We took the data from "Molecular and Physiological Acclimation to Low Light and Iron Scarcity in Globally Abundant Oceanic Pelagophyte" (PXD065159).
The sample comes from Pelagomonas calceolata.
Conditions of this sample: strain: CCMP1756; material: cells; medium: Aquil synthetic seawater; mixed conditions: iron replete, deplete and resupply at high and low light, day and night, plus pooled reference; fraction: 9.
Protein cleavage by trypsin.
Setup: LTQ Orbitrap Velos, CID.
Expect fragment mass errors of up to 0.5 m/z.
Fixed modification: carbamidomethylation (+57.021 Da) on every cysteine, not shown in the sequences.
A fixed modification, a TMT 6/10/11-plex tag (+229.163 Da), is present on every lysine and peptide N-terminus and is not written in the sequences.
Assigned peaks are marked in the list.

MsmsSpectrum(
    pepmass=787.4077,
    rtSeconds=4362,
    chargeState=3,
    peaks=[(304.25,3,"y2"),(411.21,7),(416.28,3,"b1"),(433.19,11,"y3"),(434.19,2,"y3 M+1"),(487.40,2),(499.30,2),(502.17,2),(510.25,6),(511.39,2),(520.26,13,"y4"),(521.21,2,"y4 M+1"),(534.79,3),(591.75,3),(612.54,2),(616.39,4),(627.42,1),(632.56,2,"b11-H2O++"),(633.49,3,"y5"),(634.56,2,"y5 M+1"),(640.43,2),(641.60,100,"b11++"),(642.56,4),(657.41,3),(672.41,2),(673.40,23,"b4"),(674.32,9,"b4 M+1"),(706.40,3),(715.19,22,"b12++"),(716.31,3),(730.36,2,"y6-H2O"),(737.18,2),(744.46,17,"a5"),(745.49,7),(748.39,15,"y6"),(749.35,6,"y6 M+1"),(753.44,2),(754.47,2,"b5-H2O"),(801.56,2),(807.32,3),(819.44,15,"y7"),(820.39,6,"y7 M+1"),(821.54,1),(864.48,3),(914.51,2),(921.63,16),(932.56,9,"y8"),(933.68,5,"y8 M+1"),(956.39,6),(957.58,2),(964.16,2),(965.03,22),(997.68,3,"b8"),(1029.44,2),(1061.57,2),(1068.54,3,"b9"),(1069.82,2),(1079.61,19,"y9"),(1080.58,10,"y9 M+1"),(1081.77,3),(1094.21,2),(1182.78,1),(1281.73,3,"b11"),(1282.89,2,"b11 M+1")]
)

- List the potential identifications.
  WAEGVPGAANVFIADLSEER
Confidence: almost certain, 99%

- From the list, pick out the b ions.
  b1, b4, b8, b9, b11 and b12.

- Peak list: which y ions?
  y2, y3, y4, y5, y6, y7, y8 and y9.

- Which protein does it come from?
  Threonylcarbamoyl-AMP synthase (PCAL00307_LOCUS17771, A0A7S4EBV9), residues 323 to 342.